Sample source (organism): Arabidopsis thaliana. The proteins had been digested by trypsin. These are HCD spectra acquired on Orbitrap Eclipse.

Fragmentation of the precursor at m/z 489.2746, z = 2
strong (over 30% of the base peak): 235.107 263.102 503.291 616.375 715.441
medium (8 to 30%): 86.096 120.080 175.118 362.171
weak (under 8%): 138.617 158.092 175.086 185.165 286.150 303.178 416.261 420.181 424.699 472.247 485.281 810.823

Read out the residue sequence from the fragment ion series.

Precursor: m/z 489.2746; charge: 2+; neutral mass: 976.535 Da.

y series, C-terminal end first, starting from the mass of water plus a proton (19.018):
y1 175.118: +156.100 = R
y2 303.178: +128.060 = Q
y3 416.261: +113.083 = L/I
y4 503.291: +87.030 = S
y5 616.375: +113.084 = L/I
y6 715.441: +99.066 = V
MH+ minus the last y ion: 262.10 = a gap that may be D + F, or M + M (this step gives no order)

b series from the N-terminal end, starting value H+ (1.007):
b2 263.102: +262.095 = a gap that may be D + F, or M + M (this step gives no order)
b3 362.171: +99.069 = V

Sequence with mass gaps: [262.095 Da]VLSLQR. Mass does not tell L from I, so L stands for either.

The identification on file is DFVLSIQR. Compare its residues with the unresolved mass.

262.095 Da is DF, whose residues add up to 262.095.
The whole peptide comes to 976.534 Da, against 976.535 measured.

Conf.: high
Assigned peaks: 86.10 imm L/I | 120.08 imm F | 158.09 y1-NH3 | 175.12 y1 | 235.11 a2 | 263.10 b2 | 286.15 y2-NH3 | 303.18 y2 | 362.17 b3 | 416.26 y3 | 485.28 y4-H2O | 503.29 y4 | 616.38 y5 | 715.44 y6